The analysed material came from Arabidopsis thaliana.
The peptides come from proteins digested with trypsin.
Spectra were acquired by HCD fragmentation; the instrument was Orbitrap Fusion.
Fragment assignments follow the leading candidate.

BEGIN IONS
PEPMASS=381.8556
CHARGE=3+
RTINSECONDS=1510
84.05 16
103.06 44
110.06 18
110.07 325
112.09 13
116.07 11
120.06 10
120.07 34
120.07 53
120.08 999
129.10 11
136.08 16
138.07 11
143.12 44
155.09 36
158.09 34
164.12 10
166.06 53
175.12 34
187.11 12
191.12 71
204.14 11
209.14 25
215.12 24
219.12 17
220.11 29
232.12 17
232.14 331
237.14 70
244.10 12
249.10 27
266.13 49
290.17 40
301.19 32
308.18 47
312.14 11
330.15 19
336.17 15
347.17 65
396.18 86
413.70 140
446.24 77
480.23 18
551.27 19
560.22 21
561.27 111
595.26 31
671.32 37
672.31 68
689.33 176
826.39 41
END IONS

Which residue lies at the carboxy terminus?
R = arginine.

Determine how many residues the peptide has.
Its length is 10 residues.

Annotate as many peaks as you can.
175.12 [y1], 232.14 [y2], 347.17 [y3], 446.24 [y4], 561.27 [y5], 689.33 [y6], 826.39 [y7], 413.70 [y7++], 219.12 [b2], 158.09 [y1-NH3], 215.12 [y2-NH3], 330.15 [y3-NH3], 671.32 [y6-H2O], 672.31 [y6-NH3], 336.17 [y6-H2O++], 191.12 [a2], 209.14 [int VH-CO], 237.14 [int VH], 244.10 [int QD], 266.13 [int HQ], 308.18 [int AVH], 480.23 [int VHQD], 84.05 [imm(Q-NH3)], 110.07 [imm(H)], 112.09 [imm(R-NH3)], 120.08 [imm(F)]

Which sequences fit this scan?
FAVHQDVDGR [99%]

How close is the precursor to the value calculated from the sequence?
Theoretical m/z = 381.8562, thus error = -1.7 ppm.

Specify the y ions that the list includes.
y1, y2, y3, y4, y5, y6 and y7.

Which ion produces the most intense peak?
The peak at m/z 120.08 belongs to imm(F), i.e. the immonium ion of phenylalanine.

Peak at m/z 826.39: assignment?
m/z 826.39 is due to y7, that is, the last 7 residues (HQDVDGR), charge 1+.